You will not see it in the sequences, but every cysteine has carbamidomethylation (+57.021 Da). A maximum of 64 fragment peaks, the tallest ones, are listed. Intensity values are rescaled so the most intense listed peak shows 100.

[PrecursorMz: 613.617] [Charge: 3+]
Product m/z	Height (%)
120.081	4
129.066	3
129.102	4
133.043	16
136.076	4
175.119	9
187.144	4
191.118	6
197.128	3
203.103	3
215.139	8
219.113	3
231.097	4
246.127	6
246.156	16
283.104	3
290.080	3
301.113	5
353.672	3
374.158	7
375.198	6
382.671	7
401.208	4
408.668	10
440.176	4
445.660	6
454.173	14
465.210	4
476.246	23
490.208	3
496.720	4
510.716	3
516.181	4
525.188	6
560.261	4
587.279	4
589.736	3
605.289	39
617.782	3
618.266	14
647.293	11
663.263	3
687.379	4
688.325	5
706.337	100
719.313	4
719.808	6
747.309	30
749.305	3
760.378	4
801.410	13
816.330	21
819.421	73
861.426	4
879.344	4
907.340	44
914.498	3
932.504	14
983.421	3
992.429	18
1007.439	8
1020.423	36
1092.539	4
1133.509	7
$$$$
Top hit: MRDSQECILTETEAR
Match probability: 0.99
Other possibilities: none found
Formula: C72H123N23O29S2
Matched intensity: 79%
Cleavages seen: 11 of 14
Species: Homo sapiens
Explained peaks: y6 = 706.337; y7 = 819.421; b7 = 907.340; y5 = 605.289; b8 = 1020.423; b6 = 747.309; y4 = 476.246; a8 = 992.429; y2 = 246.156; C(cam) immonium = 133.043; b5 = 618.266; b7++ = 454.173; y8 = 932.504; y7-H2O = 801.410; y1 = 175.119; internal-LT = 215.139; b9 = 1133.509; b6++ = 374.158; b7-NH3++ = 445.660; y3 = 375.198; y6-H2O = 688.325; internal-TE = 231.097; a6 = 719.313; y5-H2O = 587.279; y9 = 1092.539; a7 = 879.344; internal-LT-CO = 187.144; y7-H2O++ = 401.208; internal-EC = 290.080; y8-H2O = 914.498; internal-TE-CO = 203.103; b8++ = 510.716; y6++ = 353.672; b10++ = 617.782; internal-LT-H2O = 197.128; b4 = 490.208

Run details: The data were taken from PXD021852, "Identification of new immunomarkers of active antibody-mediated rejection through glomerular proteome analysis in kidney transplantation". The sample derives from Homo sapiens. Recorded for this sample: material: laser-microdissected glomeruli from FFPE kidney allograft biopsy. The digestion used trypsin. Run on Orbitrap Fusion Lumos.